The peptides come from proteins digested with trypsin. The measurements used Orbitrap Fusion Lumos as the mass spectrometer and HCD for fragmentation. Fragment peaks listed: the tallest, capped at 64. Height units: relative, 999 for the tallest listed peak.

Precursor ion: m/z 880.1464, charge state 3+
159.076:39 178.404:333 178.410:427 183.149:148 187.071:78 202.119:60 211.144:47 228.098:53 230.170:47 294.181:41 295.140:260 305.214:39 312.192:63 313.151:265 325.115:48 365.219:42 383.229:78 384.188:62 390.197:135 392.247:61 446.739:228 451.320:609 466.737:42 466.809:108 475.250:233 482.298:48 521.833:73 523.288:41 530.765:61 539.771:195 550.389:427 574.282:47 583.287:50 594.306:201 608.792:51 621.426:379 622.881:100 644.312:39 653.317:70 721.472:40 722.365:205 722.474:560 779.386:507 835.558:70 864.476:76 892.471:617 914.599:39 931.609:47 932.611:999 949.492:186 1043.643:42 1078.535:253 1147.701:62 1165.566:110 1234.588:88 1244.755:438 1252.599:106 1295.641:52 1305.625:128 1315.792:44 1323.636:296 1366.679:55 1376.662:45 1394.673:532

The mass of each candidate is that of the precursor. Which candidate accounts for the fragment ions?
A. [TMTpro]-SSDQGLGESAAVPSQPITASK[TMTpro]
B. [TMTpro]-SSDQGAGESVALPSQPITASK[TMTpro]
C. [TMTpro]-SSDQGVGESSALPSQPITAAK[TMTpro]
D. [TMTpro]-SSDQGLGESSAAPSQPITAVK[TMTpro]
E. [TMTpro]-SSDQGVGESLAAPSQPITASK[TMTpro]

Best fit: D

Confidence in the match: secure, 99%
Interpreted peaks: SA internal = 159.076, PI-CO internal = 183.149, GE internal = 187.071, PI internal = 211.144, PIT-H2O internal = 294.181, PSQ-H2O internal = 295.140, whole tag = 305.214, PIT internal = 312.192, PSQ internal = 313.151, PITA internal = 383.229, APSQ internal = 384.188, b1 = 392.247, y1 = 451.320, y6 2+ = 466.809, PITAV internal = 482.298, y7-H2O 2+ = 521.833, PSQPI internal = 523.288, y2 = 550.389, b3 = 594.306, y3 = 621.426, y9 2+ = 622.881, b4 = 722.365, y4 = 722.474, b5 = 779.386, y5 = 835.558, a6 = 864.476, b6 = 892.471, y6-H2O = 914.599, y6 = 932.611, b7 = 949.492, y7-NH3 = 1043.643, b8 = 1078.535, y8 = 1147.701, b9 = 1165.566, b10-H2O = 1234.588, y9 = 1244.755, b10 = 1252.599, a11 = 1295.641, b11-H2O = 1305.625, y10 = 1315.792, b11 = 1323.636, a12 = 1366.679, b12-H2O = 1376.662, b12 = 1394.673